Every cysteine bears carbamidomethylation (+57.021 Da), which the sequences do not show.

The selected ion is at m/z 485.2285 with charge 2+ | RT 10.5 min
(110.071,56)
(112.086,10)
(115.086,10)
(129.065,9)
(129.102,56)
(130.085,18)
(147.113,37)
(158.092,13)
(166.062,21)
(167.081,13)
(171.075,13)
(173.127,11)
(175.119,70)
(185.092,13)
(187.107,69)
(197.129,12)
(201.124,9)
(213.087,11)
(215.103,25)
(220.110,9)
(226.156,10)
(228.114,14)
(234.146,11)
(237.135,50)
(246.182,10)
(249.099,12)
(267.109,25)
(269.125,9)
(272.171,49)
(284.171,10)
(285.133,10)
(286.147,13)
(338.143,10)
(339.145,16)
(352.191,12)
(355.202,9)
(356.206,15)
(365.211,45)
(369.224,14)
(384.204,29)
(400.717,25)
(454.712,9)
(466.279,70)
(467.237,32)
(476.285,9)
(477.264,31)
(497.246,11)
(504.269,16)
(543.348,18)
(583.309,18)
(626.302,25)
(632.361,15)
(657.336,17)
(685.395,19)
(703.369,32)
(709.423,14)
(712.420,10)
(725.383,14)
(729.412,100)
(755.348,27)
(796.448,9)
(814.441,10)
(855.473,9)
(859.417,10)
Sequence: DVECPPPR
Certainty: 99%
Competing matches: none found
Chemical formula: C40H64N12O14S | Calculated monoisotopic mass: 968.4386 Da | Error: +4.0 ppm | Matched intensity: 26% | Bond coverage: 6 of 7 | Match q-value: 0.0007 | Neutral mass: 968.442 Da | Order not shown by the fragments: D1-V2
Peaks accounted for:
ion	m/z
imm. R-NH3	112.086
y1-NH3+	158.092
y1+	175.119
a2+	187.107
b2+	215.103
y2+	272.171
y3+	369.224
y4+	466.279
y5+	626.302
y6+	755.348
Probably mixed in: AGIPKEEVK/2 at m/z 485.78, with b2+ 129.065, y1+ 147.113, y2+ 246.182, y4+ 504.269, y5+ 632.361, b7+ 725.383, y6+ 729.412

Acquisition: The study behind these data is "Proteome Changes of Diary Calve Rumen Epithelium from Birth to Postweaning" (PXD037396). The analysed material came from Bos taurus. Recorded for this sample: strain: Holstein; material: rumen epithelium. The digestion used trypsin. Fragmentation by HCD; spectra measured on Q Exactive HF.